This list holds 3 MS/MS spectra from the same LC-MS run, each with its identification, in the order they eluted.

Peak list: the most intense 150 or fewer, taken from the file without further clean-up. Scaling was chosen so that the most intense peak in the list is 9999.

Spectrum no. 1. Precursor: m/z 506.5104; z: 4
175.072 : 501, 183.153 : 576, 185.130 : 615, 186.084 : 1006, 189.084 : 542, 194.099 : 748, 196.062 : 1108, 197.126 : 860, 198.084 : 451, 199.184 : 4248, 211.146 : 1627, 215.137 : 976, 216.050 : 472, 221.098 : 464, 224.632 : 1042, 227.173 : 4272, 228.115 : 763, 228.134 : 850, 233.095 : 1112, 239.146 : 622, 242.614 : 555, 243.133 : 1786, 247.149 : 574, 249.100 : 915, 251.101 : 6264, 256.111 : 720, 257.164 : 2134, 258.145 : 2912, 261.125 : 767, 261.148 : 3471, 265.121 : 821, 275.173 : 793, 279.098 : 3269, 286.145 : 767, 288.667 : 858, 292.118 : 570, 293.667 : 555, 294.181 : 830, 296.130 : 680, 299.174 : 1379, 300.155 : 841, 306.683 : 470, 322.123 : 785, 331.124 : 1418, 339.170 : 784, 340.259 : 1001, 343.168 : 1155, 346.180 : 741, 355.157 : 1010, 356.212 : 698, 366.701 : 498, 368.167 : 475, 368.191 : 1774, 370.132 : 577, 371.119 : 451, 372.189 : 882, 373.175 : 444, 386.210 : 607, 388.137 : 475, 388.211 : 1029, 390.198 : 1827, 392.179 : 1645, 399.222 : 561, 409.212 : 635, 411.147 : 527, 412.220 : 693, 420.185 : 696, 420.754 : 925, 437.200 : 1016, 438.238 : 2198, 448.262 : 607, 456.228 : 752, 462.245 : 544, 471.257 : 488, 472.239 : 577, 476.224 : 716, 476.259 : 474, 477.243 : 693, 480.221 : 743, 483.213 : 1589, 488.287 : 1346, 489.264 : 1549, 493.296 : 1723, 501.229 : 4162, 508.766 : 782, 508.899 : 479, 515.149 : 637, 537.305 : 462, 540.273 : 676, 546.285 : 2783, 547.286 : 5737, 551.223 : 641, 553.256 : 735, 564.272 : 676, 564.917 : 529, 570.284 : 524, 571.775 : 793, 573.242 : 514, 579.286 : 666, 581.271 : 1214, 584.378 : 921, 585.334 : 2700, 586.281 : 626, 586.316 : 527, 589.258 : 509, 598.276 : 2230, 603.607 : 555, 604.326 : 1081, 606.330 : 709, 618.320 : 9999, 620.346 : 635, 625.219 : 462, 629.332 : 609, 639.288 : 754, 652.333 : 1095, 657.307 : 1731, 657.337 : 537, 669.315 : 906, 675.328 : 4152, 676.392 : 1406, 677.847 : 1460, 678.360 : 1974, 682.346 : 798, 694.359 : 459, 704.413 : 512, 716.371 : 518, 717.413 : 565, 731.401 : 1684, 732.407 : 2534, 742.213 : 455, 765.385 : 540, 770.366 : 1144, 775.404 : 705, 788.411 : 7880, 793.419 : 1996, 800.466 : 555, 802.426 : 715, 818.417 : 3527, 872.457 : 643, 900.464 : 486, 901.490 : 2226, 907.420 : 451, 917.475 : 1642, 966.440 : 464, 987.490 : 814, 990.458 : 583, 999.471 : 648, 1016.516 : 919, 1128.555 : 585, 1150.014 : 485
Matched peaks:
y2-18: 257.164
y2-17: 258.145
y2: 275.173
b3: 299.174
internal QSD: 331.124
b4-18: 368.191
b4: 386.210
y3: 438.238
internal HQVD: 480.221
b5-18: 483.213
b5: 501.229
y8^2+: 508.766
y4: 537.305
b11-17^2+: 564.272
b6: 598.276
internal PLQHQ: 604.326
y16^3+: 618.320
y10^2+: 629.332
y5: 652.333
b7: 669.315
y11^2+: 677.847
b15^2+: 793.419
y8-17: 999.471
y8: 1016.516
Interpretation: LGQSDPAPLQHQVDVYQK
Confidence in the match: 99%
Theoretical neutral mass: 2022.0171 Da

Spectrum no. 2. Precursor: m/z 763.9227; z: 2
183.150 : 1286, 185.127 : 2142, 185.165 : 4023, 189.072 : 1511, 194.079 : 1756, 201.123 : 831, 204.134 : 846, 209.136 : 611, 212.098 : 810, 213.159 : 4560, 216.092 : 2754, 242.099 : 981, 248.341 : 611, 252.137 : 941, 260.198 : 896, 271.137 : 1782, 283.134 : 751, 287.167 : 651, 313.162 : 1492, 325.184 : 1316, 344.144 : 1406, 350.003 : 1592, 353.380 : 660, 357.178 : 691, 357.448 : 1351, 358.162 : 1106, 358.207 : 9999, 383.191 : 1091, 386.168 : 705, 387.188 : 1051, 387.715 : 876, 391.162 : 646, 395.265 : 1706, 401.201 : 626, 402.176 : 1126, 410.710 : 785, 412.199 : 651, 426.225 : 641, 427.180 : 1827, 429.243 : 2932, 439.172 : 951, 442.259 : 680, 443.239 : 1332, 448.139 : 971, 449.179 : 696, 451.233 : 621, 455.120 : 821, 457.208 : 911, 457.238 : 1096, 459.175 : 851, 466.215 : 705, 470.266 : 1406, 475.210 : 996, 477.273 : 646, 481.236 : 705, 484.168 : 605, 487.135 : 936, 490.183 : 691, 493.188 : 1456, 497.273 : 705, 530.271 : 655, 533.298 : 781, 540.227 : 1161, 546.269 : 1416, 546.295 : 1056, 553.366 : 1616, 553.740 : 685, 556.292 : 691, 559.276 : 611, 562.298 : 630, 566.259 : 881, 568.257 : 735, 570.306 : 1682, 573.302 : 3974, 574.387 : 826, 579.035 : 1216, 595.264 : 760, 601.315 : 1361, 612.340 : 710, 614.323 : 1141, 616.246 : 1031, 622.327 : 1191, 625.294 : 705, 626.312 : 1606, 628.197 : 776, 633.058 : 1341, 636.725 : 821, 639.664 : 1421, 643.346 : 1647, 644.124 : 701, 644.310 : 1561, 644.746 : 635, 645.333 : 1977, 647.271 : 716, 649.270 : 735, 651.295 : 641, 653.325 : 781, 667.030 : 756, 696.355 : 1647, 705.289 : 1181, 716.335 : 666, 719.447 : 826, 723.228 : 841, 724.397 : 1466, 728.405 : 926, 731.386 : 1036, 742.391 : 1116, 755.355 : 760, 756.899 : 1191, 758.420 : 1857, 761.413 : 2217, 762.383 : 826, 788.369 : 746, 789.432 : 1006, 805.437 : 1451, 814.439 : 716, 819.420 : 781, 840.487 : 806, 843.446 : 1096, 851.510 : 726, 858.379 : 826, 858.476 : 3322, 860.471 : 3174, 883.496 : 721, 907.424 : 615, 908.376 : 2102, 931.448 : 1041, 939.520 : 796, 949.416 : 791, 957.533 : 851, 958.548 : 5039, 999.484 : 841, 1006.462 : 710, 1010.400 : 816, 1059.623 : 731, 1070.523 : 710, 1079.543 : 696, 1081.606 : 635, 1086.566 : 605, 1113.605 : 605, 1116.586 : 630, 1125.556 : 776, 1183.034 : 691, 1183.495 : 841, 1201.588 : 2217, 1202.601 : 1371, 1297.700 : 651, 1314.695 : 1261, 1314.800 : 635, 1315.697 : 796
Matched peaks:
a2: 185.165
y2: 204.134
b2: 213.159
internal DEV: 344.144
internal LDE: 358.162
y4: 358.207
y5: 429.243
y11-18^2+: 470.266
b5: 570.306
y7: 573.302
y13^2+: 601.315
y8-18: 626.312
y10: 858.476
b8: 883.496
y11-18: 939.520
y11: 957.533
y12: 1086.566
y13: 1201.588
y13 isotope: 1202.601
y14: 1314.695
y14 isotope: 1315.697
Interpretation: LVLDEVTLAGSAPGGK
Confidence in the match: 99%
Theoretical neutral mass: 1525.8352 Da

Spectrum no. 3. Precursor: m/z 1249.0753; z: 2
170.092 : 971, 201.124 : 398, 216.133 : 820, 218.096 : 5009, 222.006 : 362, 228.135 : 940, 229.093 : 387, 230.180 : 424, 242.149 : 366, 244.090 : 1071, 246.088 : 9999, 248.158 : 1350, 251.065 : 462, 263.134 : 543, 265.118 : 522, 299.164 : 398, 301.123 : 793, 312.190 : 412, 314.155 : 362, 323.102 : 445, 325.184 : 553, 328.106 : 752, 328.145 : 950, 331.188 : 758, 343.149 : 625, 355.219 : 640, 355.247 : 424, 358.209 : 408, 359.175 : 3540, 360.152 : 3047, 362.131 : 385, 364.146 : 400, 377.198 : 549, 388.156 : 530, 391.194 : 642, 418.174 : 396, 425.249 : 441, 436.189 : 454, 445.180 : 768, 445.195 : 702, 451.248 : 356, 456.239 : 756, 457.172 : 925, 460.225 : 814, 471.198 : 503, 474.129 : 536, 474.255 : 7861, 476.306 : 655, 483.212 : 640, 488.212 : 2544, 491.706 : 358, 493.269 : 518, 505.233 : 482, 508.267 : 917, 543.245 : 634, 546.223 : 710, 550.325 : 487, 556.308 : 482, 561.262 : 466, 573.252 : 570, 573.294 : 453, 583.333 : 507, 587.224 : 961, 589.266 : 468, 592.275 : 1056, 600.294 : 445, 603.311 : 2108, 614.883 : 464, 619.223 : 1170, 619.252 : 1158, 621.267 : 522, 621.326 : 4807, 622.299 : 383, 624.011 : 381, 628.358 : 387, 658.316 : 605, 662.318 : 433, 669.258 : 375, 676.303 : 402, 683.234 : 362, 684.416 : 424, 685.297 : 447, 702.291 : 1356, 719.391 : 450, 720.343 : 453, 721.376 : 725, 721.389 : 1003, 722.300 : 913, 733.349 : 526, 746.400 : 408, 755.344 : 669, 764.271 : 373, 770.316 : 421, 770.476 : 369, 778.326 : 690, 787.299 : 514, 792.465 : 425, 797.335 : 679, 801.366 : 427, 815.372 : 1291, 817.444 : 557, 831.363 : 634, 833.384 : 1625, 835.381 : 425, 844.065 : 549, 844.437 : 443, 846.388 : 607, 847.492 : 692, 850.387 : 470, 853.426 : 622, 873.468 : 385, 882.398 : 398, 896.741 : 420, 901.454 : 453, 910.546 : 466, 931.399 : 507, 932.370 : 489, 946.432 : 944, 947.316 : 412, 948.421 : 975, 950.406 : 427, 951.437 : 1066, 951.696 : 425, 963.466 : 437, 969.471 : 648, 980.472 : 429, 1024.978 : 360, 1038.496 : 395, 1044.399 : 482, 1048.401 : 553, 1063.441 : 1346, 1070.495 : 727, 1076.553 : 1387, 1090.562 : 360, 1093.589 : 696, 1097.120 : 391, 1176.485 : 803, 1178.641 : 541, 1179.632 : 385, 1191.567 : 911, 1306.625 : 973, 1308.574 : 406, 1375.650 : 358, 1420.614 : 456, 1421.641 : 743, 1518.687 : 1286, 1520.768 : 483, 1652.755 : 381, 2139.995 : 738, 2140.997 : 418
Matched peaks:
a2: 218.096
b2: 246.088
y2: 248.158
b3: 359.175
y3: 377.198
internal TIDD: 445.195
y4-18: 456.239
y4: 474.255
internal PFDQ: 488.212
y5-18: 603.311
internal PFDQM: 619.252
y5: 621.326
b7: 846.388
y8: 963.466
y9: 1076.553
b10: 1191.567
y11: 1306.625
y13: 1520.768
Interpretation: NMIPFDQMTIDDLNEVFPETK
Confidence in the match: 99%
Theoretical neutral mass: 2496.1553 Da

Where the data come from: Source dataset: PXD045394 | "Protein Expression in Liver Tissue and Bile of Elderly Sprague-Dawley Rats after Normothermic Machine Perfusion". Sample species: Rattus norvegicus. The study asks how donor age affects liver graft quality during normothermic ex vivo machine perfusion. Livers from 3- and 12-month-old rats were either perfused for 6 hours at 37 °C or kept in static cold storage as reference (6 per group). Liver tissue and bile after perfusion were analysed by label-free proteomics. Experimental condition: strain: Sprague-Dawley; material: liver tissue. The peptides result from digestion with trypsin. The spectra were recorded on impact II.